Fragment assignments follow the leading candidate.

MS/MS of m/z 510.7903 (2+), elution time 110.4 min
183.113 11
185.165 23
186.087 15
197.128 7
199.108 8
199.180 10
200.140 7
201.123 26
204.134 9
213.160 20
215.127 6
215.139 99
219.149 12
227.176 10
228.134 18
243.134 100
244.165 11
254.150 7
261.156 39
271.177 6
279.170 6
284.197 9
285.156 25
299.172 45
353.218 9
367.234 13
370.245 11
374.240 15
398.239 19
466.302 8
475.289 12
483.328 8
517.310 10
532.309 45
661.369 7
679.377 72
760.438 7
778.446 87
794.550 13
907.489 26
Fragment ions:
- 204.134: y2
- 261.156: y3
- 374.240: y4
- 475.289: y5
- 532.309: y6
- 679.377: y7
- 778.446: y8
- 907.489: y9
- 243.134: b2
- 661.369: y7-H2O
- 215.139: a2
- 228.134: int(LGG)
Best match: LEVFGTLGGK (0.99)
Elemental formula: C47H77N11O14 | Theoretical neutral mass: 1019.5651 Da | Share of listed intensity explained: 59% | Protein match: Porin domain-containing protein (CT0893, Q8KE01) | Protein positions: 256-265 | Peptide ends: one end was not made by the enzyme

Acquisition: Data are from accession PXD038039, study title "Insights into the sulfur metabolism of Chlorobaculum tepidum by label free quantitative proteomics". Sample species: Chlorobaculum tepidum TLS. The proteins underwent trypsin digestion. Fragmentation by HCD.